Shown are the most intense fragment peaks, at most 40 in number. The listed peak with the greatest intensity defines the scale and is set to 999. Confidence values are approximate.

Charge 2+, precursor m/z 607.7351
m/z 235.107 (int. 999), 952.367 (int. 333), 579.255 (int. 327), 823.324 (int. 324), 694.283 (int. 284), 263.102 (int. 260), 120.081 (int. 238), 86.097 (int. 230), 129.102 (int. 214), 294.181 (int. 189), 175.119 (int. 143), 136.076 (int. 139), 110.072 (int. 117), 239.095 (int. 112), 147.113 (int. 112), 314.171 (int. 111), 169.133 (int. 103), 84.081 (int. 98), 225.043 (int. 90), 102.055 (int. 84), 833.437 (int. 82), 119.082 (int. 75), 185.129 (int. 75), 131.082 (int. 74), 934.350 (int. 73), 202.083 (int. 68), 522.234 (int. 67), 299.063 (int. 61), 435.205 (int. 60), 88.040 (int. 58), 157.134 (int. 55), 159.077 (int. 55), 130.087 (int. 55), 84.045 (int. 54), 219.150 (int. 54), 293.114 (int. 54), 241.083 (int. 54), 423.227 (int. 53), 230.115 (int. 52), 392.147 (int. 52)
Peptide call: DFEEN[Deamidated]GSMER
Match probability: 0.99
Matched intensity: 58% | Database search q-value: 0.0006
Matched peaks:
ion	m/z
a(2)	235.107
y(8)	952.367
y(5)	579.255
y(7)	823.324
y(6)	694.283
b(2)	263.102
F immonium	120.081
y(1)	175.119
E immonium	102.055
y(8)-H2O	934.350
y(4)	522.234
y(3)	435.205
a(1)	88.040
E-H2O immonium	84.045
b(3)	392.147

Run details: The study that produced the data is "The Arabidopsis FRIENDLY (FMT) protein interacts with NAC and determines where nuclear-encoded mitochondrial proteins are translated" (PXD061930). The sample material stems from Arabidopsis thaliana. The study asks which proteins are near the Arabidopsis FRIENDLY (FMT) protein during translation, using TurboID proximity labelling. Seedlings expressing Turbo-FMT or the Turbo-YFP control were labelled with biotin, with or without prior cycloheximide to block translation. Biotinylated proteins were purified and identified by LC-MS/MS. Digestion enzyme: trypsin. Instrument: Q Exactive Plus.